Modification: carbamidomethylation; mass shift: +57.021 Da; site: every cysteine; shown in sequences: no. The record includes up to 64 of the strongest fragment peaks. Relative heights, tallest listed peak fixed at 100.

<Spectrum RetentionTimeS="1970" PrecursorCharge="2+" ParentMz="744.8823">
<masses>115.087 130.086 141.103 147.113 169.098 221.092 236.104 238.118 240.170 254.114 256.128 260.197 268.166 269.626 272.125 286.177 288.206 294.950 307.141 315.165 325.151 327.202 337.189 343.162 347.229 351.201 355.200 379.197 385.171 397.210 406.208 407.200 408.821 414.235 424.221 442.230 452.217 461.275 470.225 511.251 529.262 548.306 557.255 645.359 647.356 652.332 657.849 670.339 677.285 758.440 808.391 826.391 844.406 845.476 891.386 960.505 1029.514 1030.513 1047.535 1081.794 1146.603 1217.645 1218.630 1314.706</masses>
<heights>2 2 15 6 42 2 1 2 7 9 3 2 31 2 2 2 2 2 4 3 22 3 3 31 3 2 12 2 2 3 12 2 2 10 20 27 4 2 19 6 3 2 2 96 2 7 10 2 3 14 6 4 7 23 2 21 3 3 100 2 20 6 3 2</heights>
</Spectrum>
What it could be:
1. SSPAVSDSLPSNSLK | very high
Theoretical neutral mass: 1487.7468 Da
Order not shown by the fragments: none
Peak assignments:
mz,ion
147.113,y1+
260.197,y2+
347.229,y3+
461.275,y4+
548.306,y5+
645.359,y6+
758.440,y7+
845.476,y8+
960.505,y9+
1047.535,y10+
1146.603,y11+
1217.645,y12+
1314.706,y13+
657.849,y13++
272.125,b3+
343.162,b4+
442.230,b5+
529.262,b6+
844.406,b9+
130.086,y1-NH3+
414.235,y8-H2O++
1029.514,y10-H2O+
1030.513,y10-NH3+
254.114,b3-H2O+
325.151,b4-H2O+
424.221,b5-H2O+
511.251,b6-H2O+
826.391,b9-H2O+
315.165,a4+
141.103,internal PA-CO
169.098,internal PA
238.118,internal SPA-H2O
256.128,internal SPA
268.166,internal PAV
355.200,internal SPAV
470.225,internal PAVSD
557.255,internal PAVSDS

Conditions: The material is from Homo sapiens. Fragmentation by HCD.